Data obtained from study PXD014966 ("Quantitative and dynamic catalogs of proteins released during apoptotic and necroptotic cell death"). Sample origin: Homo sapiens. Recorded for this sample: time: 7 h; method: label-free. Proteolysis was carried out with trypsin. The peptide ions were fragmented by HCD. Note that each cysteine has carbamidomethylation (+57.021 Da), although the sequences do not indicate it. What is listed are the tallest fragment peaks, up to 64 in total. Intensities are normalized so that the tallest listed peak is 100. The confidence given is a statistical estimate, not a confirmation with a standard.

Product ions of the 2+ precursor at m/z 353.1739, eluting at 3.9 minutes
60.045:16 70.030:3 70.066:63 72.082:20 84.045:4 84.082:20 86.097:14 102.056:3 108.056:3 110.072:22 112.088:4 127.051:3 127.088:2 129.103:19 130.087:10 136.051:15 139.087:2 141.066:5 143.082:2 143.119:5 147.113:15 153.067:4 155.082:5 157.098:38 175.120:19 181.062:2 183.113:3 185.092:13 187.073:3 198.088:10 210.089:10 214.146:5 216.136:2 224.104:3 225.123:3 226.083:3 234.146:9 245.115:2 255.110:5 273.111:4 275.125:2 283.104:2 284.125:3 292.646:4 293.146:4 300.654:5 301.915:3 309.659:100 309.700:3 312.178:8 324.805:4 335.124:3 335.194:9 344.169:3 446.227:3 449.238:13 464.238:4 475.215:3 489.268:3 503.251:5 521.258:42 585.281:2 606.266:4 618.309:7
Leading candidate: SPGETSK
Assignment confidence: very high
Modifications: none; Calculated monoisotopic mass: 704.3341 Da; Precursor mass error: -1.2 ppm; Explained intensity: 64%; Bonds covered: 6 of 6; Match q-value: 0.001; Protein's organism: Homo sapiens; Observed mass: 704.333 Da
Assignments:
60.045 16 a1
70.030 3 unassigned
70.066 63 imm P
72.082 20 unassigned
84.045 4 imm E-H2O
84.082 20 imm K-NH3
86.097 14 unassigned
102.056 3 imm E
108.056 3 unassigned
110.072 22 unassigned
112.088 4 unassigned
127.051 3 unassigned
127.088 2 internal PG-CO
129.103 19 y1-H2O
130.087 10 y1-NH3
136.051 15 unassigned
139.087 2 unassigned
141.066 5 unassigned
143.082 2 unassigned
143.119 5 unassigned
147.113 15 y1
153.067 4 unassigned
155.082 5 internal PG
157.098 38 a2
175.120 19 unassigned
181.062 2 unassigned
183.113 3 unassigned
185.092 13 b2
187.073 3 internal GE
198.088 10 unassigned
210.089 10 unassigned
214.146 5 unassigned
216.136 2 y2-H2O
224.104 3 b3-H2O
225.123 3 unassigned
226.083 3 unassigned
234.146 9 y2
245.115 2 unassigned
255.110 5 unassigned
273.111 4 unassigned
275.125 2 unassigned
283.104 2 unassigned
284.125 3 internal PGE
292.646 4 unassigned
293.146 4 unassigned
300.654 5 y6-H2O^2
301.915 3 unassigned
309.659 100 y6^2
309.700 3 unassigned
312.178 8 unassigned
324.805 4 unassigned
335.124 3 unassigned
335.194 9 y3
344.169 3 precursor-H2O^2
446.227 3 y4-H2O
449.238 13 unassigned
464.238 4 y4
475.215 3 unassigned
489.268 3 unassigned
503.251 5 y5-H2O
521.258 42 y5
585.281 2 unassigned
606.266 4 unassigned
618.309 7 y6